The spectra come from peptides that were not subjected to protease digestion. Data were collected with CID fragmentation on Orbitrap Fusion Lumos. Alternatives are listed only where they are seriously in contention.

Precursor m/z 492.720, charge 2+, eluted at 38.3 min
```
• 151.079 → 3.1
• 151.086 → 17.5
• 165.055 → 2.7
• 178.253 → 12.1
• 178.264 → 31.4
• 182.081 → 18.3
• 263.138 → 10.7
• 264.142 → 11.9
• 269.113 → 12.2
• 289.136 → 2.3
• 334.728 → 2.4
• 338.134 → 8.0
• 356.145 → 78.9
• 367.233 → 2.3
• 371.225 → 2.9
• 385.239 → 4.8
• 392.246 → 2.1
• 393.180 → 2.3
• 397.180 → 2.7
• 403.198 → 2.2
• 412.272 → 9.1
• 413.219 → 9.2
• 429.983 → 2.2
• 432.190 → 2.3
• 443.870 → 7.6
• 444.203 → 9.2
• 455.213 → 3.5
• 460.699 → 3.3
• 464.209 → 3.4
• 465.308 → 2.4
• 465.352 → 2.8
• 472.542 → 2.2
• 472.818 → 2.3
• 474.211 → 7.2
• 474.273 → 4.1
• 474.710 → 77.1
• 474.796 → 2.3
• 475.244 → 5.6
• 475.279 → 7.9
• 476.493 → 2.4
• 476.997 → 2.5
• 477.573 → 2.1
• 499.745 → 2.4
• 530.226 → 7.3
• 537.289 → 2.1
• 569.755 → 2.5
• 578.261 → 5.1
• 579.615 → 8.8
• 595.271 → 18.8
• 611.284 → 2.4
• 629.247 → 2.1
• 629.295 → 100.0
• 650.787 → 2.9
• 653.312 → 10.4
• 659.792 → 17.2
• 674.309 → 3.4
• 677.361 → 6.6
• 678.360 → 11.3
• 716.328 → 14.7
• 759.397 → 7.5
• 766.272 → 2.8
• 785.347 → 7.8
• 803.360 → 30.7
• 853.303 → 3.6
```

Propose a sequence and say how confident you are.
1) SPM(+15.99)PTVSSY (0.99)

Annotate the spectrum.
y1 = 182.081, y2 = 269.113, y3-H2O = 338.134, y3 = 356.145, y4 = 455.213, b5 = 530.226, b6-H2O = 611.284, b6 = 629.295, y6 = 653.312, b7 = 716.328, b8-H2O = 785.347, b8 = 803.360

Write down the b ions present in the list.
b5, b6, b7 and b8.

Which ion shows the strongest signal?
Assignment for m/z 629.295: b6, i.e. the first 6 residues (SPMPTV), charge 1+.

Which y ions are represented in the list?
y1, y2, y3, y4 and y6.